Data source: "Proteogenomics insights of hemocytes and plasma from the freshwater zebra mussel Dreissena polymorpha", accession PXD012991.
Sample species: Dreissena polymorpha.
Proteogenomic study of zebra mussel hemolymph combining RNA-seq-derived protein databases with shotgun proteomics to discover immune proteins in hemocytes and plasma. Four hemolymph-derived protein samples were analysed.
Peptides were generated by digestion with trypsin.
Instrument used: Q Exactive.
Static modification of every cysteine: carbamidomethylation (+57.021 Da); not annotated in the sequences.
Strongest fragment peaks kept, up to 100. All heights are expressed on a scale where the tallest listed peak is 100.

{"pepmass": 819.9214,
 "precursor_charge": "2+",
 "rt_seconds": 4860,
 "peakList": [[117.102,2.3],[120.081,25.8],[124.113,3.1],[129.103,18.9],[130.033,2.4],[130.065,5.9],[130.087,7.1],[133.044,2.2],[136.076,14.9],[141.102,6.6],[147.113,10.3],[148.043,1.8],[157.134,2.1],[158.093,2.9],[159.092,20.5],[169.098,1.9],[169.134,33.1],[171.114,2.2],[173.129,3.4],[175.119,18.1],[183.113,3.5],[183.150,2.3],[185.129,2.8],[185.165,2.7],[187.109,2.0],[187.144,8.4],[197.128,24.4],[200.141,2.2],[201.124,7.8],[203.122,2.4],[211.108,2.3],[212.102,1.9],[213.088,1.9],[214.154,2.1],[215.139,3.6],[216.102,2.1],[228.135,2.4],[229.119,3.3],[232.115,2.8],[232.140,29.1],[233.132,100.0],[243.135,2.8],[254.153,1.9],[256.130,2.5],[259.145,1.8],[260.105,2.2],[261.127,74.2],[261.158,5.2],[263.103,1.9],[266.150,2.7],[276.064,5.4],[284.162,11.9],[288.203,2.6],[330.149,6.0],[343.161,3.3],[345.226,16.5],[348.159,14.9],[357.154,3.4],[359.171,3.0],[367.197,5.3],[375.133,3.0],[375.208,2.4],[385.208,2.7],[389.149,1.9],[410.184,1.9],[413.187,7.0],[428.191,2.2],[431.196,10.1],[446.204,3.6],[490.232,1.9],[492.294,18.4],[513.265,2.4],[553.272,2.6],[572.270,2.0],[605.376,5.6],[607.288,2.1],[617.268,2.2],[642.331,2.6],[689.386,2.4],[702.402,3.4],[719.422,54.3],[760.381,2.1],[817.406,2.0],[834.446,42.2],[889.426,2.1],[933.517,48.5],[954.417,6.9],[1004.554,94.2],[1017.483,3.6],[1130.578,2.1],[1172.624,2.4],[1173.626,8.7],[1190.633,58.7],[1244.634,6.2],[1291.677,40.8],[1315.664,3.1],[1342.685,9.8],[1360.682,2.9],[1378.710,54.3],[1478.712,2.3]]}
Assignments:
ion	m/z
y1	175.119
y2	232.140
y3	345.226
y4	492.294
y5	605.376
y6	719.422
y7	834.446
y8	933.517
y9	1004.554
y10	1190.633
y11	1291.677
y12	1378.710
b2	261.127
b3	348.159
y1-NH3	158.093
y6-NH3	702.402
y10-H2O	1172.624
b2-CH4SO	197.128
b3-CH4SO	284.162
b3-H2O	330.149
b4-CH4SO	385.208
b4-H2O	431.196
a2	233.132
int AV	171.114
int LS-CO	173.129
int LS-H2O	183.113
int NL-CO	200.141
int LS	201.124
int NL	228.135
int LF	261.158
int DNL	343.161
int TWA	359.171
int STWA	446.204
int DNLF	490.232
F immonium	120.081
W immonium	159.092
Peptide: M(ox)LSTWAVDNLFIGR
Estimated probability: 0.99
Alternatives: none close
Formula: C74H115N19O21S | Calculated monoisotopic mass: 1637.8236 Da | Precursor mass error: +2.9 ppm | Precursor neutral mass: 1637.828 Da | Order not fixed by the main ion series: M1-L2